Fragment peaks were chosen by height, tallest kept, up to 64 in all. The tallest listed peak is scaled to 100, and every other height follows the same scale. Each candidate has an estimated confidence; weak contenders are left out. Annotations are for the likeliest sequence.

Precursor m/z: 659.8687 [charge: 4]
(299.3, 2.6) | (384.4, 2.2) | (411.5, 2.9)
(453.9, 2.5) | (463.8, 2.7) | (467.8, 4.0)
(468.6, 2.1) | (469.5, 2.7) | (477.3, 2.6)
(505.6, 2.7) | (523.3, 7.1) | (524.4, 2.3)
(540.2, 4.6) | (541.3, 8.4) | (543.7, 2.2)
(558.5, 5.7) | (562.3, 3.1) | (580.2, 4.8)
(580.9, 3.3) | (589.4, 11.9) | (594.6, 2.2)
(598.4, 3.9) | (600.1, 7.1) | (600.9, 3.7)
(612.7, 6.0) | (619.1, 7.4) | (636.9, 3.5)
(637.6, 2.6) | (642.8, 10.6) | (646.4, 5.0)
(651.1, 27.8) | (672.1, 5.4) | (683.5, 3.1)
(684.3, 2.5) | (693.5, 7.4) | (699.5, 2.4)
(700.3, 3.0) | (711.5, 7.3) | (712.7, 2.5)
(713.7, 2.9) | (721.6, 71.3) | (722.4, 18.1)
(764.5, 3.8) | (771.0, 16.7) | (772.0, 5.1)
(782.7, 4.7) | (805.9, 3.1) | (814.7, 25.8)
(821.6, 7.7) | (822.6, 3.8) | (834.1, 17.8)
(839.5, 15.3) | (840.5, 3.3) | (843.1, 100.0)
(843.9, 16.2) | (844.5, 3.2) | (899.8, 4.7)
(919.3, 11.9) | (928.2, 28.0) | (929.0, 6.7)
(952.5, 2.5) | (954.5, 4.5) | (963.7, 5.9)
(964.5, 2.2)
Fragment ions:
  721.6 y13++
  771.0 y14++ +V
  814.7 y15++ +S
  843.1 y16++ +G
  928.2 y18++ +GL
  642.8 y19+++ +A
  541.3 b6
  711.5 b8 +AV
  839.5 b10 +AG
  952.5 b11 +L
  834.1 y16-H2O++
  919.3 y18-H2O++
  589.4 b14-H2O++
  840.5 b10 iso1
Candidate peptides:
#1 LGTLGVAVAGLGSVVNLALYNVEGGHR - 0.99
PTMs: none
Chemical formula: C117H194N34O35
Calculated monoisotopic mass: 2635.4446 Da
Share of listed intensity explained: 57%
Bonds covered: 8 of 26
Neutral mass: 2635.446 Da

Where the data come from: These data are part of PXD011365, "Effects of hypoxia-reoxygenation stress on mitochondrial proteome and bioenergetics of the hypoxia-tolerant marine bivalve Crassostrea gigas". Material from Magallana gigas was analysed. Conditions of this sample: material: gill mitochondria; extract: phosphoprotein-enriched mitochondrial proteins. The enzyme used for digestion was trypsin. Fragment m/z values are accurate only to about 0.5.